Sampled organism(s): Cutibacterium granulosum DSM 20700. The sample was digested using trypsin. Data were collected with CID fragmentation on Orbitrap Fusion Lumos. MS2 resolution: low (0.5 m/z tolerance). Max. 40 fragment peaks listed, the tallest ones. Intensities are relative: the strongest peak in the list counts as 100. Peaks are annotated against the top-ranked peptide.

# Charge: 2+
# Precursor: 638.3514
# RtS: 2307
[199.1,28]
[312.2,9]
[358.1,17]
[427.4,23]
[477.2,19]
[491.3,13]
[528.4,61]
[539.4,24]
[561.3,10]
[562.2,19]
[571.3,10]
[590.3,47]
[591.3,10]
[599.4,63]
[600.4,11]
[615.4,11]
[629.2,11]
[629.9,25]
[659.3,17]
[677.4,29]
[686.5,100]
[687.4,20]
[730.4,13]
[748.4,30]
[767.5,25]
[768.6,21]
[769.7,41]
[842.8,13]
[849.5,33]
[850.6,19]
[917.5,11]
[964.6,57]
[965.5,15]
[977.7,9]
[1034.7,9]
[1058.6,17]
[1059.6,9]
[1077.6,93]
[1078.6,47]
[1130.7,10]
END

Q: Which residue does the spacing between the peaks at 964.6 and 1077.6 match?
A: The gap is 113.0, which matches leucine or isoleucine (L/I), residue mass 113.1.

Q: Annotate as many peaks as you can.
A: 528.4: y5; 599.4: y6 +A; 686.5: y7 +S; 849.5: y8 +Y; 964.6: y9 +D; 1077.6: y10 +I; 539.4: y10(2+); 199.1: b2 +VV; 312.2: b3 +I; 427.4: b4 +D; 590.3: b5 +Y; 677.4: b6 +S; 748.4: b7 +A; 1058.6: b10 +PNV; 659.3: b6-H2O; 730.4: b7-H2O; 629.2: p-H2O(2+); 591.3: b5 iso1; 600.4: y6 iso1; 687.4: y7 iso1; 850.6: y8 iso1; 965.5: y9 iso1; 1059.6: b10 iso1; 1078.6: y10 iso1

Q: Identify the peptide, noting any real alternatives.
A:
  VVIDYSAPNVAK | confident, 99%

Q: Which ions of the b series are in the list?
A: b2, b3, b4, b5, b6, b7 and b10.